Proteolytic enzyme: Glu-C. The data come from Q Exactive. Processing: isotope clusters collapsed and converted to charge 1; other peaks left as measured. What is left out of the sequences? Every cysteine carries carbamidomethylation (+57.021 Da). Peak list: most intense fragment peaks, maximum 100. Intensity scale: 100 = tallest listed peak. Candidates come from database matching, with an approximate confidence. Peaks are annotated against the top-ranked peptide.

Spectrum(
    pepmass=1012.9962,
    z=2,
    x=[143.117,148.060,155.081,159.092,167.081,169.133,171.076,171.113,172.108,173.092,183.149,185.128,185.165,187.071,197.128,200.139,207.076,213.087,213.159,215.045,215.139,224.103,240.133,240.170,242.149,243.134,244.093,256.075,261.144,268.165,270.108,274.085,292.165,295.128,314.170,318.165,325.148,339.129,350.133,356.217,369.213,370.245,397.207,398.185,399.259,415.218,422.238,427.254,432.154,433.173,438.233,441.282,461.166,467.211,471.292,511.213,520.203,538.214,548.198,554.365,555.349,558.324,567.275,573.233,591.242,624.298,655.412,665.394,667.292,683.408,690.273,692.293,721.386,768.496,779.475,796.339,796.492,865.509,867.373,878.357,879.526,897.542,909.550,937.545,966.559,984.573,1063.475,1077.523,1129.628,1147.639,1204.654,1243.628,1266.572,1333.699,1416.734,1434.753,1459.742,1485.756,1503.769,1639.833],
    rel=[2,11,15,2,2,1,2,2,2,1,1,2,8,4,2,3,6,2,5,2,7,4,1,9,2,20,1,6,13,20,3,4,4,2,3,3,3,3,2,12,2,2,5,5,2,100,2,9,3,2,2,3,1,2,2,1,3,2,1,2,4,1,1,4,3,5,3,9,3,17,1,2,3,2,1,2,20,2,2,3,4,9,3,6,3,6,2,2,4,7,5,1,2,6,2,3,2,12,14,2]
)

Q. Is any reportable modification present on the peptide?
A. Yes: oxidation on P15.

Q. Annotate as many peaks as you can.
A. 148.060 -> y1 +E; 261.144 -> y2 +L; 318.165 -> y3 +G; 591.242 -> y5 +CP[Oxidation]; 692.293 -> y6 +T; 878.357 -> y8 +GE; 243.134 -> b2 +IE; 356.217 -> b3 +L; 427.254 -> b4 +A; 555.349 -> b5 +K; 683.408 -> b6 +Q; 796.492 -> b7 +I; 897.542 -> b8 +T; 984.573 -> b9 +S; 1147.639 -> b10 +Y; 1204.654 -> b11 +G; 1333.699 -> b12 +E; 1434.753 -> b13 +T; 573.233 -> y5-H2O; 665.394 -> b6-H2O; 879.526 -> b8-H2O; 966.559 -> b9-H2O; 1129.628 -> b10-H2O; 1416.734 -> b13-H2O; 215.139 -> a2; 399.259 -> a4; 655.412 -> a6; 768.496 -> a7; 314.170 -> internal ELA; 350.133 -> internal YGE; 370.245 -> internal KQI; 432.154 -> internal TCP[Oxidation]G; 441.282 -> internal LAKQ; 471.292 -> internal KQIT

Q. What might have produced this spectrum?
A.
- IELAKQITSYGETCP[Oxidation]GLE 85%

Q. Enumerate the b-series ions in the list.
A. b2, b3, b4, b5, b6, b7, b8, b9, b10, b11, b12 and b13.

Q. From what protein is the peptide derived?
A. T-complex protein 1 subunit theta (CCT8, P50990), residues 417 to 434.